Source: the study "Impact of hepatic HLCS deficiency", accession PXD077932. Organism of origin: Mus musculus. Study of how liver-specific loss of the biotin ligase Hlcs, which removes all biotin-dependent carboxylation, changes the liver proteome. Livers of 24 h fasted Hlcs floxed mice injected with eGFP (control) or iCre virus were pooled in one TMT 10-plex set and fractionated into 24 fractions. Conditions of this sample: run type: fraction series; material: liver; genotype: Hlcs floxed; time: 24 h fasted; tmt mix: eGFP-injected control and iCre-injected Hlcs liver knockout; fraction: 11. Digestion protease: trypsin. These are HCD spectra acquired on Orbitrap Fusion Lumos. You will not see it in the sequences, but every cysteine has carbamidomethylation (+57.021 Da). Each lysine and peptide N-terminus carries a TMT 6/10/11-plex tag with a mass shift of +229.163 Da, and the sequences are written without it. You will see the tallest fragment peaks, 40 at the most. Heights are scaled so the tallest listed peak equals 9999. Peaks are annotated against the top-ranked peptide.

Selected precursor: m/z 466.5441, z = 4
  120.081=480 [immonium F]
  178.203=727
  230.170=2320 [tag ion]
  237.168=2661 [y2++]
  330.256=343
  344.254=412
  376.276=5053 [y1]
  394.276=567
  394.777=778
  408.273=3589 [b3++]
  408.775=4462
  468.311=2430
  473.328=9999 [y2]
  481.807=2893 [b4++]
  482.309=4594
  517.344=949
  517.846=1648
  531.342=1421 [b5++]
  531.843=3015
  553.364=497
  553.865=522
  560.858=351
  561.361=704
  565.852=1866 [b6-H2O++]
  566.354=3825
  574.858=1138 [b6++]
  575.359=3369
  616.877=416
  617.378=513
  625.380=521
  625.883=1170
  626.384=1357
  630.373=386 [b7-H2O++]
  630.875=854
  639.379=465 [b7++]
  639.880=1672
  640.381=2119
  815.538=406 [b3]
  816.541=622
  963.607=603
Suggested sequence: KVEFVSELPK
Match confidence: 99%
PTMs: only the fixed ones
Theoretical neutral mass: 1862.1486 Da
Mass error: -0.7 ppm
Stretches of unproven order: K1-E3